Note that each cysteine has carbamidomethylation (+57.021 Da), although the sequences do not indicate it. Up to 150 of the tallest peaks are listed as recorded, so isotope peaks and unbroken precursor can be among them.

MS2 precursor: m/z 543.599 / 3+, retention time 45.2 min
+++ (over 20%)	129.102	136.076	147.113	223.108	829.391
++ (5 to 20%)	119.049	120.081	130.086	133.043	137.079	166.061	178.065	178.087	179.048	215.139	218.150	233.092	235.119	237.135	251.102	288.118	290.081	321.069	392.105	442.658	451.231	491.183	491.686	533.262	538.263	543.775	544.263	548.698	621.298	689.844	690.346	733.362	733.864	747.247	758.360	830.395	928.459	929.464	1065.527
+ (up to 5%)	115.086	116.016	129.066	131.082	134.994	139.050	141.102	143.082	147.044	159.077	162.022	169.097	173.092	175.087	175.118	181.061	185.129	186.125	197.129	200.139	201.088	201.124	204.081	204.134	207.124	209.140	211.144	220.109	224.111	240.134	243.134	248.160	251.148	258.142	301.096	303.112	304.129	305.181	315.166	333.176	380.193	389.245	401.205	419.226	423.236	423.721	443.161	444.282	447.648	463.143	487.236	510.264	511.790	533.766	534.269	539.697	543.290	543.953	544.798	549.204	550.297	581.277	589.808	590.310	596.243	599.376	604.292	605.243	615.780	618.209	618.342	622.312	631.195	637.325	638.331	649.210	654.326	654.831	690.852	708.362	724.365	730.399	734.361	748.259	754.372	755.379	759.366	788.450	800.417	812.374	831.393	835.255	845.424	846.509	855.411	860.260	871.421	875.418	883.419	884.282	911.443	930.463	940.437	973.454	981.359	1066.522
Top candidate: YSAELHVAHW(ox)NSAK 0.90
PTMs: oxidation on W10 | Formula: C73H105N21O22 | Theoretical neutral mass: 1627.7743 Da | Matched intensity: 56% | Protein's organism: Homo sapiens | Residues the ladder does not order: none
Peak identities: 129.102 = y1-H2O | 130.086 = y1-NH3 | 131.082 = internal SA-CO | 136.076 = Imm-Y | 137.079 = Imm-Y 13C | 147.113 = y1 | 159.077 = internal SA | 173.092 = internal AE-CO | 200.139 = y2-H2O | 201.088 = internal AE | 201.124 = y2-NH3 | 209.140 = internal HV-CO | 215.139 = internal EL-CO | 218.150 = y2 | 223.108 = a2 | 224.111 = a2 13C | 233.092 = b2-H2O | 237.135 = internal HV | 243.134 = internal EL | 251.102 = b2 | 251.148 = internal LH | 288.118 = internal SAE | 304.129 = b3-H2O | 305.181 = y3 | 380.193 = internal ELH | 401.205 = internal SAEL | 419.226 = y4 | 451.231 = internal AELH | 533.262 = y9^2+ | 533.766 = y9^2+ 13C | 534.269 = y9^2+ 13C2 | 589.808 = y10^2+ | 590.310 = y10^2+ 13C | 621.298 = y5 | 654.326 = y11^2+ | 654.831 = y11^2+ 13C | 689.844 = y12^2+ | 690.346 = y12^2+ 13C | 690.852 = y12^2+ 13C2 | 724.365 = y13-H2O^2+ | 733.362 = y13^2+ | 733.864 = y13^2+ 13C | 734.361 = y13^2+ 13C2 | 758.360 = y6 | 759.366 = y6 13C | 812.374 = y7-NH3 | 829.391 = y7 | 830.395 = y7 13C | 831.393 = y7 13C2 | 871.421 = b8 | 911.443 = y8-NH3 | 928.459 = y8 | 929.464 = y8 13C | 930.463 = y8 13C2 | 1065.527 = y9 | 1066.522 = y9 13C

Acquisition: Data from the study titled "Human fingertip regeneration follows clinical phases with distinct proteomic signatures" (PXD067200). Sample organism: Homo sapiens. The sample: material: wound fluid; clinical group: fingertip amputation wound; treatment: silicone finger cap. Proteins were subjected to digestion with trypsin. Mass spectrometer: Q Exactive HF.